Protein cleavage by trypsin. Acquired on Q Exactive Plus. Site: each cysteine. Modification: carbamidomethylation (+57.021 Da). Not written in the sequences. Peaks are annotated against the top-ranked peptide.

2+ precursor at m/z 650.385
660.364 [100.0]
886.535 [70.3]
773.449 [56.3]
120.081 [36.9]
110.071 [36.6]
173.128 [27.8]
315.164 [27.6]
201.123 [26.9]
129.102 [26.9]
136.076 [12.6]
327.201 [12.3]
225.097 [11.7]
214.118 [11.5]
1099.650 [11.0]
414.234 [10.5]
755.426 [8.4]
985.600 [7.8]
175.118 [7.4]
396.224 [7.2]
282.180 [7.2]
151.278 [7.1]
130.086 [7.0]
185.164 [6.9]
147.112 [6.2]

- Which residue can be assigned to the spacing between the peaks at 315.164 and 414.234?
  The two peaks differ by 99.070; this matches valine (V), residue mass 99.068.

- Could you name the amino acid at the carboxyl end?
  Arginine (R).

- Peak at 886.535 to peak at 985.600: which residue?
  Between the peaks lies a gap of 99.065, matching valine (V), for which the residue mass is 99.068.

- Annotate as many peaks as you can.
  y1 175.12
y6 660.36
y7 773.45
y8 886.54
y9 985.60
y10 1099.65
b2 201.12
b3 315.16
b4 414.23
b4-H2O 396.22
a2 173.13
NV internal 214.12
LNV internal 327.20

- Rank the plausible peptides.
    SLNVLLPSSITR | 99%

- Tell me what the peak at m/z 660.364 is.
  The peak at m/z 660.364 is assigned to y6, which represents the last 6 residues (PSSITR), charge 1+.

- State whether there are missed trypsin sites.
  Missed cleavages: none.

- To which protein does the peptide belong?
  cysteine--tRNA ligase (PBANKA_1213600, A0A509AQM3), residues 210 to 221.

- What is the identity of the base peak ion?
  m/z 660.364 is labelled y6, which refers to the last 6 residues (PSSITR), charge 1+.